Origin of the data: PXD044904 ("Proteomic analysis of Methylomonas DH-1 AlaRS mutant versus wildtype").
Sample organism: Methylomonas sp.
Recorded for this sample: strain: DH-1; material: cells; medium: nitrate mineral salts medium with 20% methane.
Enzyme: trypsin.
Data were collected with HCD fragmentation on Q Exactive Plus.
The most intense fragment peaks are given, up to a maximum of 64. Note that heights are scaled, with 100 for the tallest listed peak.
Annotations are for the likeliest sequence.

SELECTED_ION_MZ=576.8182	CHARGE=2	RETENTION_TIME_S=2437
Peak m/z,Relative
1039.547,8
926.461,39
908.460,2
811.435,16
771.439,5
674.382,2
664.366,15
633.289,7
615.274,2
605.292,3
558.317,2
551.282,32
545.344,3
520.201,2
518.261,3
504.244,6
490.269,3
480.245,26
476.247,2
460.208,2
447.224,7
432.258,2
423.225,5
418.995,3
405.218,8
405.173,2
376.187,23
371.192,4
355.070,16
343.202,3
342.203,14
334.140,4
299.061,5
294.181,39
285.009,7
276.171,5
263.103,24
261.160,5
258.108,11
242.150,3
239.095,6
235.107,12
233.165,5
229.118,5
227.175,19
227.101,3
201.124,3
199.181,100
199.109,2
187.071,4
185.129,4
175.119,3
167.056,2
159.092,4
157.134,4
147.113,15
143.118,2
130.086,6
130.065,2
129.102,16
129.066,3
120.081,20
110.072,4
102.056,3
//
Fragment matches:
147.11  y(1)
294.18  y(2)
423.23  y(3)
480.25  y(4)
551.28  y(5)
664.37  y(6)
811.44  y(7)
926.46  y(8)
1039.55  y(9)
227.18  b(2)
342.20  b(3)
129.10  y(1)-H2O
130.09  y(1)-NH3
276.17  y(2)-H2O
405.22  y(3)-H2O
199.18  a(2)
129.07  internal-AG
157.13  internal-LA-CO
185.13  internal-LA
187.07  internal-GE
201.12  internal-ID-CO
229.12  internal-ID
233.17  internal-FL-CO
235.11  internal-DF-CO
242.15  internal-LAG
258.11  internal-AGE
261.16  internal-FL
263.10  internal-DF
334.14  internal-GEF
371.19  internal-LAGE
376.19  internal-IDF
447.22  internal-DFLA
102.06  imm E
120.08  imm F
Best match: IIDFLAGEFK
Probability: 0.99
Elemental formula: C56H85N11O15 | Mass error: -0.7 ppm | Bonds covered: 9 of 9 | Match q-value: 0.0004 | Order not shown by the fragments: none